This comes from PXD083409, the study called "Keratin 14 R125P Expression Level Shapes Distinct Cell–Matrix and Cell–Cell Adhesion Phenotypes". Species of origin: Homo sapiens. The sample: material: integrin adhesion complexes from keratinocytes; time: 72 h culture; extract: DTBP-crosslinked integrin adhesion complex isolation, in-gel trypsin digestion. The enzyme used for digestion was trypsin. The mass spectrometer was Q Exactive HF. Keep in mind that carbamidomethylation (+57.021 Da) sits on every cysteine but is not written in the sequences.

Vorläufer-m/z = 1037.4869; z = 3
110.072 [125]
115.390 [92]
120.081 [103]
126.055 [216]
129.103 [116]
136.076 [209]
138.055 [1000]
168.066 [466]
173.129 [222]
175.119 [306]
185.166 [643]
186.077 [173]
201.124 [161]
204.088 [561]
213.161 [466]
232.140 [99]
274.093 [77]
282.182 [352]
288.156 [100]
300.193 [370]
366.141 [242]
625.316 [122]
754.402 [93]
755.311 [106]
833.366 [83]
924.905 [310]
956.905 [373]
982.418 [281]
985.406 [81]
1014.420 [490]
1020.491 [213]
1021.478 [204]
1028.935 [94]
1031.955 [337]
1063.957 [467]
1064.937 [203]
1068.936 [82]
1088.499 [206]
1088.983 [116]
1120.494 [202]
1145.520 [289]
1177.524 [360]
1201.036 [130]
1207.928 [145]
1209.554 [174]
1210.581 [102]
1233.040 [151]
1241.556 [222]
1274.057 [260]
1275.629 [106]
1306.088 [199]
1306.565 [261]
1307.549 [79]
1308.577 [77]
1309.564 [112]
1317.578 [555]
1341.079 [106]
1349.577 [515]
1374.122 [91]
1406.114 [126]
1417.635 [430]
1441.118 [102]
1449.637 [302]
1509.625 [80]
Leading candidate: LVSLSEQNLVDCSRPQGNQGCNGGFM(+15.99)AR (99%)
Modifications: oxidation on M26; Chemical formula: C125H204N42O45S3; Precursor error: +8.4 ppm; Bond coverage: 14 of 27; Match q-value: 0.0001; Protein: Cathepsin L2 (CTSV, O60911); Taxon: Homo sapiens; Observed mass: 3109.439 Da; Order taken from the database: L1-V2, C12-S13, P15-Q19, G20-A27
Labelled peaks:
| m/z | ion |
|---|---|
| 120.081 | imm F |
| 173.129 | int(SL-CO) |
| 175.119 | y1 |
| 185.166 | a2 |
| 201.124 | int(SL) |
| 213.161 | b2 |
| 282.182 | b3-H2O |
| 288.156 | int(SLS) |
| 300.193 | b3 |
| 755.311 | y14++ |
| 833.366 | y15++ |
| 924.905 | y17-CH4SO++ |
| 956.905 | y17++ |
| 982.418 | y18-CH4SO++ |
| 985.406 | y9 |
| 1014.420 | y18++ |
| 1031.955 | y19-CH4SO++ |
| 1063.957 | y19++ |
| 1088.499 | y20-CH4SO++ |
| 1120.494 | y20++ |
| 1145.520 | y21-CH4SO++ |
| 1177.524 | y21++ |
| 1209.554 | y22-CH4SO++ |
| 1233.040 | y22-NH3++ |
| 1241.556 | y22++ |
| 1306.088 | y23++ |
| 1317.578 | y24-CH4SO++ |
| 1341.079 | y24-NH3++ |
| 1349.577 | y24++ |
| 1374.122 | y25-CH4SO++ |
| 1406.114 | y25++ |
| 1417.635 | y26-CH4SO++ |
| 1441.118 | y26-NH3++ |
| 1449.637 | y26++ |
| 1509.625 | y14 |